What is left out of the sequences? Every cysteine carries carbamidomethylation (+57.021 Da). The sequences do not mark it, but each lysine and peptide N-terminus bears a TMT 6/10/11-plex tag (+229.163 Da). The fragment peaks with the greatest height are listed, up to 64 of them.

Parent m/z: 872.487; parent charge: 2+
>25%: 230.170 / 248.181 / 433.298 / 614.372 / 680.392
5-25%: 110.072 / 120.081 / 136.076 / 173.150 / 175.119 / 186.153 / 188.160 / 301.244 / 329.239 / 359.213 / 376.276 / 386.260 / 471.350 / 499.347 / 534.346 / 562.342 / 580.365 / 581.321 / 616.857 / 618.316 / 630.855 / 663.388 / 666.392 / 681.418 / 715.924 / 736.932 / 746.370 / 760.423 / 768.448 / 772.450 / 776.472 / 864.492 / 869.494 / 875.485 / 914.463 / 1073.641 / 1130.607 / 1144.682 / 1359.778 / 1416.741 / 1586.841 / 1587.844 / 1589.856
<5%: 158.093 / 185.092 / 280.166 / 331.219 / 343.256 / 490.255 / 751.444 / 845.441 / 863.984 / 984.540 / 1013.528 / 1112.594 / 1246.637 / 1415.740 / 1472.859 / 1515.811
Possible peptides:
- VGLDFNTSFTGK [near certain]
Elemental formula: C74[13C]8H128N16[15N]2O23 | Explained intensity: 38% | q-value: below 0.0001 | Measured neutral mass: 1742.959 Da
Ions assigned: intact tag = 230.170 | b4 = 614.372 | y2 = 433.298 | y1 = 376.276 | a1 = 301.244 | b1 = 329.239 | b2 = 386.260 | y3 = 534.346 | Imm-F = 120.081 | y8 = 1130.607 | y5 = 768.448 | y6 = 869.494 | b6 = 875.485 | y11 isotope = 1416.741 | y4 = 681.418 | b3 = 499.347 | a3 = 471.350 | y8-H2O = 1112.594 | y11 = 1415.740

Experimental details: Sample source (organism): Synechococcus elongatus PCC 7942 = FACHB-805. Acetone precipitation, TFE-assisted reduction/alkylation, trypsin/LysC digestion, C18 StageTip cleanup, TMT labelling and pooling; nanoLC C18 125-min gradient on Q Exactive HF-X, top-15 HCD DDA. Sample conditions: strain: PCC 7942; method: TMT labelling, nanoLC-MS/MS Q Exactive HF-X, HCD DDA; mixed conditions: uninduced, 2 h induced, 4 h induced degron system (3 replicates each). Proteins were cut into peptides with trypsin.